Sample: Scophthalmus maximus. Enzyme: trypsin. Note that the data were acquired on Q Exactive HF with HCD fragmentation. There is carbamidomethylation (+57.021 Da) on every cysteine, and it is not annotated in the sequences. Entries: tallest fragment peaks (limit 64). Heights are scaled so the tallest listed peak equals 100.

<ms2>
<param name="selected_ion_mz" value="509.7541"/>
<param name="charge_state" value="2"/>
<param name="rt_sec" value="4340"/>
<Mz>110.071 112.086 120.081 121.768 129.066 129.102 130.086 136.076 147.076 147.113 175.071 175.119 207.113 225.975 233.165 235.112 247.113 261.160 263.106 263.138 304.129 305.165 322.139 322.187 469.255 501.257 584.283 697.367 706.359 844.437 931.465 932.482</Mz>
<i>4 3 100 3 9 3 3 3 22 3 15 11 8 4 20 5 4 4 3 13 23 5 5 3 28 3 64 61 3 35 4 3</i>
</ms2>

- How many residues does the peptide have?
  8 residues long.

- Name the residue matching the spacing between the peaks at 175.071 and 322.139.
  The separation is 147.068, consistent with phenylalanine (F) at residue mass 147.068.

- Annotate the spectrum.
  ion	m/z
R-NH3 immonium	112.086
F immonium	120.081
a2+	147.076
b2+	175.071
y1+	175.119
internal-FL-CO	233.165
internal-FL	261.160
b3-H2O+	304.129
y2-NH3+	305.165
b3+	322.139
y2+	322.187
y3+	469.255
y4+	584.283
y5+	697.367
y6+	844.437
y7+	931.465

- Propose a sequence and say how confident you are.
  SSFLDFFR
Confidence in the match: 0.99
Lower-ranked matches: n/a

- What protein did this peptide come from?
  Alanine--tRNA ligase (AARS, A0A2U9BLV5), residues 43 to 50 (not unique: other genes encoding it, 2).

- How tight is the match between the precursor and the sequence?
  With a calculated m/z of 509.7533, the error comes to +1.6 ppm.

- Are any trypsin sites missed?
  None.